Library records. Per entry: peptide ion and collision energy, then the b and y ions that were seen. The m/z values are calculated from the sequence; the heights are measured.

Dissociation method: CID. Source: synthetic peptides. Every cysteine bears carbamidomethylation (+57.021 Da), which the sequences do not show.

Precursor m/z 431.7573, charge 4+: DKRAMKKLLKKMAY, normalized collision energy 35
(182.081;50) <y1>;
(201.441;5) <b5+++>;
(253.118;14) <y2>;
(286.837;5) <b7+++>;
(320.678;2) <y5++>;
(324.532;5) <b8+++>;
(332.209;5) <y8+++>;
(362.227;23) <b9+++>;
(365.705;16) <b6++>;
(374.907;5) <y9+++>;
(377.220;9) <y6++>;
(384.159;5) <y3>;
(400.230;7) <b3>;
(404.925;18) <b10+++>;
(418.587;14) <y10+++>;
(433.762;2) <y7++>;
(442.266;7) <y11+++>;
(447.623;14) <b11+++>;
(471.267;43) <b4>;
(486.295;25) <b8++>;
(491.304;36) <b12+++>;
(494.300;36) <y12+++>;
(497.810;20) <y8++>;
(512.254;18) <y4>;
(514.983;100) <b13+++>;
(536.998;7) <y13+++>;
(542.837;20) <b9++>;
(561.857;7) <y9++>;
(602.308;7) <b5>;
(606.884;7) <b10++>;
(627.377;5) <y10++>;
(640.349;20) <y5>;
(662.896;9) <y11++>;
(670.932;9) <b11++>;
(730.403;14) <b6>;
(736.452;2) <b12++>;
(753.433;5) <y6>

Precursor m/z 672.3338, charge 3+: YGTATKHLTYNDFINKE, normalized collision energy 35
(221.092;6) <b2>;
(276.155;10) <y2>;
(311.663;3) <b6++>;
(322.140;10) <b3>;
(380.193;6) <b7++>;
(390.198;23) <y3>;
(393.177;6) <b4>;
(436.735;19) <b8++>;
(487.259;29) <b9++>;
(494.225;6) <b5>;
(503.282;19) <y4>;
(521.746;13) <y8++>;
(568.790;39) <b10++>;
(572.269;16) <y9++>;
(622.320;65) <b6>;
(625.812;26) <b11++>;
(628.812;39) <y10++>;
(650.351;100) <y5>;
(683.325;19) <b12++>;
(697.341;23) <y11++>;
(756.859;23) <b13++>;
(759.378;10) <b7>;
(761.388;13) <y12++>;
(765.378;26) <y6>;
(811.912;45) <y13++>;
(813.402;52) <b14++>;
(847.431;58) <y14++>;
(870.423;58) <b15++>;
(872.462;16) <b8>;
(879.421;39) <y7>;
(897.955;19) <y15++>;
(926.465;61) <y16++>;
(934.471;45) <b16++>;
(973.510;10) <b9>;
(1042.484;32) <y8>;
(1136.573;3) <b10>;
(1143.532;16) <y9>

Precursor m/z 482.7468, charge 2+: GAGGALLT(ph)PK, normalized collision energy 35
(147.113;4) <y1>;
(186.087;3) <b3>;
(243.109;5) <b4>;
(244.166;9) <y2>;
(314.146;13) <b5>;
(326.177;3) <y5++>;
(390.207;6) <y7++>;
(418.717;11) <y8++>;
(425.180;76) <y3>;
(427.230;27) <b6>;
(454.236;100) <y9++>;
(538.264;29) <y4>;
(540.314;46) <b7>;
(651.348;28) <y5>;
(721.328;6) <b8>;
(722.385;9) <y6>;
(779.406;6) <y7>;
(818.381;3) <b9>;
(836.428;29) <y8>

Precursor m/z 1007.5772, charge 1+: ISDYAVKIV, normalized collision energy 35
(359.265;4) <y3>;
(458.334;2) <y4>;
(479.214;1) <b4>;
(550.251;7) <b5>;
(649.319;26) <b6>;
(692.434;5) <y6>;
(777.414;13) <b7>;
(807.461;1) <y7>;
(890.498;100) <b8>

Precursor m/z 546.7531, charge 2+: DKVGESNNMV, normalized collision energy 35
(244.129;15) <b2>;
(249.127;8) <y2>;
(343.198;12) <b3>;
(363.170;4) <y3>;
(400.219;7) <b4>;
(422.693;6) <b8++>;
(477.213;4) <y4>;
(488.214;100) <b9++>;
(489.240;46) <y9++>;
(529.262;72) <b5>;
(564.245;18) <y5>;
(616.294;8) <b6>;
(693.287;7) <y6>;
(730.337;10) <b7>;
(750.309;19) <y7>;
(844.380;25) <b8>;
(849.377;55) <y8>;
(975.420;36) <b9>;
(977.472;2) <y9>

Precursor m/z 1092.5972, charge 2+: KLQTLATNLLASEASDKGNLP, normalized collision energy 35
(370.245;1) <b3>;
(528.314;4) <y5>;
(584.377;3) <b5>;
(627.874;1) <b12++>;
(655.414;4) <b6>;
(730.373;3) <y7>;
(756.461;2) <b7>;
(771.430;2) <b15++>;
(800.912;1) <y16++>;
(801.410;4) <y8>;
(857.455;2) <y17++>;
(870.504;5) <b8>;
(892.991;1) <b17++>;
(921.502;3) <b18++>;
(930.453;3) <y9>;
(972.008;1) <y19++>;
(978.523;17) <b19++>;
(983.588;9) <b9>;
(1017.485;18) <y10>;
(1028.550;8) <y20++>;
(1035.066;100) <b20++>;
(1096.672;4) <b10>;
(1167.710;14) <b11>;
(1201.606;4) <y12>;
(1254.742;4) <b12>;
(1314.690;3) <y13>;
(1383.784;7) <b13>;
(1428.733;2) <y14>;
(1454.821;7) <b14>;
(1529.781;4) <y15>;
(1541.853;2) <b15>;
(1600.818;5) <y16>;
(1656.880;4) <b16>

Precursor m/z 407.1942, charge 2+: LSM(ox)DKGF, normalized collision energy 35
(166.086;8) <y1>;
(201.123;31) <b2>;
(223.108;7) <y2>;
(307.136;11) <y5++>;
(348.159;3) <b3>;
(351.203;27) <y3>;
(463.186;4) <b4>;
(466.230;20) <y4>;
(591.281;6) <b5>;
(613.265;100) <y5>;
(648.302;10) <b6>;
(700.297;57) <y6>

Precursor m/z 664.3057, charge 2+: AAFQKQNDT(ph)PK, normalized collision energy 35
(244.166;38) <y2>;
(290.150;7) <b3>;
(327.628;18) <y5++>;
(418.208;9) <b4>;
(425.180;47) <y3>;
(455.705;5) <y7++>;
(519.734;7) <y8++>;
(540.207;10) <y4>;
(542.727;2) <b9++>;
(546.303;7) <b5>;
(591.253;10) <b10++>;
(593.269;100) <y9++>;
(628.787;14) <y10++>;
(654.249;37) <y5>;
(674.362;7) <b6>;
(782.308;5) <y6>;
(788.405;5) <b7>;
(903.432;53) <b8>;
(910.403;35) <y7>;
(1038.462;2) <y8>;
(1084.446;10) <b9>;
(1181.499;4) <b10>;
(1185.530;3) <y9>

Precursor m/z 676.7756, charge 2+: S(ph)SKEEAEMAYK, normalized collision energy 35
(255.038;5) <b2>;
(310.176;13) <y2>;
(356.631;2) <b6++>;
(356.670;2) <y6++>;
(381.213;10) <y3>;
(383.133;4) <b3>;
(421.192;1) <y7++>;
(485.713;1) <y8++>;
(486.673;5) <b8++>;
(512.254;29) <y4>;
(522.191;3) <b9++>;
(549.760;38) <y9++>;
(593.276;80) <y10++>;
(603.723;9) <b10++>;
(641.296;24) <y5>;
(712.333;24) <y6>;
(841.376;33) <y7>;
(970.419;100) <y8>;
(972.338;4) <b8>;
(1043.375;7) <b9>;
(1206.438;5) <b10>

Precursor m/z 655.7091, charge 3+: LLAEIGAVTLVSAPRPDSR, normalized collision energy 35
(227.175;5) <b2>;
(262.151;7) <y2>;
(298.213;2) <b3>;
(364.196;1) <y6++>;
(399.714;12) <y7++>;
(427.255;9) <b4>;
(443.230;2) <y8++>;
(492.765;4) <y9++>;
(540.339;11) <b5>;
(549.307;5) <y10++>;
(597.361;2) <b6>;
(599.831;12) <y11++>;
(649.365;2) <y12++>;
(668.398;2) <b7>;
(684.883;9) <y13++>;
(713.394;59) <y14++>;
(767.466;3) <b8>;
(769.936;20) <y15++>;
(834.457;24) <y16++>;
(852.488;3) <b17++>;
(868.514;2) <b9>;
(869.976;100) <y17++>;
(926.518;2) <y18++>;
(1167.698;4) <b12>

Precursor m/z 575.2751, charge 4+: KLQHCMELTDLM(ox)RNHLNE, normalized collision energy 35
(185.626;4) <b3++>;
(242.186;6) <b2>;
(254.156;6) <b4++>;
(261.468;2) <y6+++>;
(262.103;25) <y2>;
(334.171;17) <b5++>;
(347.505;2) <b8+++>;
(370.245;2) <b3>;
(375.187;10) <y3>;
(381.188;4) <b9+++>;
(391.699;10) <y6++>;
(399.691;21) <b6++>;
(457.225;6) <b11+++>;
(457.894;4) <y11+++>;
(464.212;38) <b7++>;
(465.217;12) <y7++>;
(500.909;6) <y12+++>;
(506.237;4) <b12+++>;
(507.304;38) <b4>;
(512.246;17) <y4>;
(520.754;27) <b8++>;
(521.759;65) <y8++>;
(544.589;12) <y13+++>;
(558.270;25) <b13+++>;
(579.272;2) <y9++>;
(596.285;4) <b14+++>;
(597.932;15) <y14+++>;
(626.289;2) <y5>;
(628.792;60) <b10++>;
(629.796;48) <y10++>;
(641.971;50) <b15+++>;
(643.619;31) <y15+++>;
(667.334;12) <b5>;
(679.666;65) <b16+++>;
(685.334;10) <b11++>;
(686.338;65) <y11++>;
(717.680;67) <b17+++>;
(723.999;100) <y17+++>;
(750.859;67) <y12++>;
(758.852;4) <b12++>;
(782.390;6) <y6>;
(798.375;25) <b6>;
(816.379;40) <y13++>;
(836.902;4) <b13++>;
(893.923;4) <b14++>;
(896.395;19) <y14++>;
(927.418;4) <b7>;
(962.453;21) <b15++>;
(964.924;6) <y15++>